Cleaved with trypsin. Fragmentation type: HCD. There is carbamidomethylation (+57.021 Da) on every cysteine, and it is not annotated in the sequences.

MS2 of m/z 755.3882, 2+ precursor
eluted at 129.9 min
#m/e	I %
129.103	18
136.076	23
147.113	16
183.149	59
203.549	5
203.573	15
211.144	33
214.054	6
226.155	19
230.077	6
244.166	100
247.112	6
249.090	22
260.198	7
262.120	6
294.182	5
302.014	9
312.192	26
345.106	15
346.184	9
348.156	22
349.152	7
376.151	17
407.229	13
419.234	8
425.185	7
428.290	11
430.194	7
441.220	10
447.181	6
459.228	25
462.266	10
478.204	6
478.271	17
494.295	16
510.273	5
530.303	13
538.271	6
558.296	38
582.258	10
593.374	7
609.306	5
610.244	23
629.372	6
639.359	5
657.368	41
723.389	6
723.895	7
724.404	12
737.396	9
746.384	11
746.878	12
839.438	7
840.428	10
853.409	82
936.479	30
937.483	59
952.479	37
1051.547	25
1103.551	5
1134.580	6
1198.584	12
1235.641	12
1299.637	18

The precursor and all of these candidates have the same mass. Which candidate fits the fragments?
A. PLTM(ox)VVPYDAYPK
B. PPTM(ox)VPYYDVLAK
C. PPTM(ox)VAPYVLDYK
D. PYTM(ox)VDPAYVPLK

Select A (PLTM(ox)VVPYDAYPK). Matching the b and y ions to the spectrum gives 15 for A, 1 for B, 1 for C and 2 for D.

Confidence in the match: firm
Peak annotations:
m/z 129.103: y1-H2O
m/z 136.076: imm Y
m/z 147.113: y1
m/z 183.149: a2
m/z 211.144: b2
m/z 226.155: y2-H2O
m/z 244.166: y2
m/z 247.112: int(M(ox)V)
m/z 249.090: int(TM(ox))
m/z 294.182: b3-H2O
m/z 312.192: b3
m/z 348.156: int(TM(ox)V)
m/z 376.151: int(PYD)
m/z 407.229: y3
m/z 441.220: b4-H2O
m/z 459.228: b4
m/z 478.271: y4
m/z 494.295: b5-CH4SO
m/z 530.303: a5
m/z 558.296: b5
m/z 629.372: a6
m/z 639.359: b6-H2O
m/z 657.368: b6
m/z 723.389: p-CH4SO^2
m/z 723.895: p-CH4SO^2 13C
m/z 724.404: p-CH4SO^2 13C2
m/z 746.384: p-H2O^2
m/z 746.878: p-NH3^2
m/z 853.409: y7
m/z 952.479: y8
m/z 1051.547: y9
m/z 1103.551: b10
m/z 1134.580: y10-CH4SO
m/z 1198.584: y10
m/z 1299.637: y11